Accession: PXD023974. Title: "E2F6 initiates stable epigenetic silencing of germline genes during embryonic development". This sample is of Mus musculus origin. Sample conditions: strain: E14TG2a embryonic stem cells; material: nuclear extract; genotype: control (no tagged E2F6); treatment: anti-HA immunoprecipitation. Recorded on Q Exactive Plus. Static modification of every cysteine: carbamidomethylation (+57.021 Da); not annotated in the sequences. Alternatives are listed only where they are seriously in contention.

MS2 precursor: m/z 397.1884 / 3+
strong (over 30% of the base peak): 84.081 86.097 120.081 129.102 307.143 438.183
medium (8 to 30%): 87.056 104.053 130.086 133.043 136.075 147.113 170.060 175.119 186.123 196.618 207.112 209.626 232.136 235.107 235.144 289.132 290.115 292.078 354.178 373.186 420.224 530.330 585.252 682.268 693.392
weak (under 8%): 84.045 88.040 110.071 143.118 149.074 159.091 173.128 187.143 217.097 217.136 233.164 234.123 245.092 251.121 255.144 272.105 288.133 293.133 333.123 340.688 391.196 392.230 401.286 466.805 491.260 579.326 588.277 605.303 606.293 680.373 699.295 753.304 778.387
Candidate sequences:
1) GKSFANFMCK: 99%
PTMs: only the fixed ones
Formula: C52H80N14O14S2
Explained intensity: 63%
Bond coverage: 7 of 9
Taxon: Mus musculus
Neutral mass: 1188.543 Da
Stretches of unproven order: G1-K2, S3-F4
Fragment ions: immonium K-NH3 (84.081) | immonium N (87.056) | immonium M (104.053) | immonium F (120.081) | y1-H2O (129.102) | y1-NH3 (130.086) | immonium C(cam) (133.043) | y1 (147.113) | b2 (186.123) | internal SF-CO (207.112) | internal SF-H2O (217.097) | internal SF (235.107) | b3-H2O (255.144) | y2-H2O (289.132) | y2-NH3 (290.115) | internal MC (292.078) | y4^2 (293.133) | y2 (307.143) | a4 (392.230) | b4 (420.224) | y3 (438.183) | b5 (491.260) | y4 (585.252) | b6-NH3 (588.277) | b6 (605.303) | y5-NH3 (682.268) | y5 (699.295) | y6-NH3 (753.304)